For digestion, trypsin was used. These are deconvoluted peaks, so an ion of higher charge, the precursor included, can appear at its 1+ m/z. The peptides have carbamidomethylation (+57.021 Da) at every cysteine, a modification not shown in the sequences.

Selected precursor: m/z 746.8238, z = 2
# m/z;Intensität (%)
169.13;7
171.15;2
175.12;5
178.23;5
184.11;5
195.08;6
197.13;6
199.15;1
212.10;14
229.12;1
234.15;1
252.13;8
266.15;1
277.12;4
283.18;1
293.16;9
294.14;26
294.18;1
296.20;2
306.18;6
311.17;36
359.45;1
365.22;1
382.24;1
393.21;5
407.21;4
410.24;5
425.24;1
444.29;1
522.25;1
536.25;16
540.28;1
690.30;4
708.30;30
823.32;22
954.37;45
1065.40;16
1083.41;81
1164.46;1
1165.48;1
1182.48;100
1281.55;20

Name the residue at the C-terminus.
R, arginine.

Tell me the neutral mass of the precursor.
Computed: 1491.633 Da. Method: (m/z − 1.00728) × 2.

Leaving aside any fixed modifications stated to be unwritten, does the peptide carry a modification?
The answer is no.

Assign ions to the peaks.
1182.48 y10; 1083.41 y9; 954.37 y8; 311.17 b3; 708.30 y6; 294.14 b3-NH3; 823.32 y7; 1281.55 y11; 1065.40 y9-H2O; 536.25 y4; 212.10 b2; 293.16 b3-H2O; 169.13 int(PV-CO); 197.13 int(PV); 195.08 b2-NH3; 410.24 b4; 393.21 b4-NH3; 184.11 a2; 175.12 y1; 407.21 y3; 171.15 int(VV-CO); 296.20 int(PVV); 425.24 int(PVVE); 229.12 int(VE); 283.18 a3; 522.25 b5-NH3; 1164.46 y10-H2O; 382.24 a4; 199.15 int(VV)

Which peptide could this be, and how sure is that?
#1 NPVVEMDGDEMTR (confidence 99%)

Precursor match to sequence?
That is an error of -0.2 ppm, since the calculated m/z is 746.8240.

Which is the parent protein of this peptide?
Isocitrate dehydrogenase [NADP] (LOC118262464, A0A2H1WMR5, Spodoptera frugiperda), residues 33 to 45 (other genes whose proteins hold it: 1).

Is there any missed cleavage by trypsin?
None present.